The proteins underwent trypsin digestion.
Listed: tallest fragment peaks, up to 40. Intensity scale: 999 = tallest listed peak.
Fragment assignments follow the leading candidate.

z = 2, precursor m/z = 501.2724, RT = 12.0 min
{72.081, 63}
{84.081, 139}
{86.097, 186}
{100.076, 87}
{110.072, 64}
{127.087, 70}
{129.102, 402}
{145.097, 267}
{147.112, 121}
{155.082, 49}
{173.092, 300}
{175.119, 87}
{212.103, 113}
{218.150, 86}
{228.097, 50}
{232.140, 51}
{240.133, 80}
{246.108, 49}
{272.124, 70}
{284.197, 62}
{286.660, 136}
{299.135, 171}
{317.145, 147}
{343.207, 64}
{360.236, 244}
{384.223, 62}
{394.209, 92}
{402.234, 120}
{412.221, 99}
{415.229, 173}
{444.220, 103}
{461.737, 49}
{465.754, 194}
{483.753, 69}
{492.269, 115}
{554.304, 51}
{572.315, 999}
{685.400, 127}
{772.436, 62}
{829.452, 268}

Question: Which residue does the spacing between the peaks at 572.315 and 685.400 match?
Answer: Gap of 113.085 observed, consistent with residue mass 113.084 for leucine or isoleucine (L/I).

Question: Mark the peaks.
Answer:
84.081 → Imm-K-NH3
86.097 → Imm-L/I
129.102 → y1-H2O
145.097 → a2
147.112 → y1
155.082 → b2-H2O
173.092 → b2
212.103 → b3-H2O
228.097 → int TGS-H2O
246.108 → int TGS
286.660 → y5^2+
299.135 → b4-H2O
317.145 → b4
343.207 → y6^2+
360.236 → y3
412.221 → b5-H2O
415.229 → y8^2+
465.754 → y9^2+
492.269 → parent-H2O^2+
554.304 → y5-H2O
572.315 → y5
685.400 → y6
772.436 → y7
829.452 → y8

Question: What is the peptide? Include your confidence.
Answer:
  ATGSLPDGRK [99%]

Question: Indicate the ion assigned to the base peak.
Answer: The m/z 572.315 peak is y5, meaning the last 5 residues (PDGRK), charge 1+.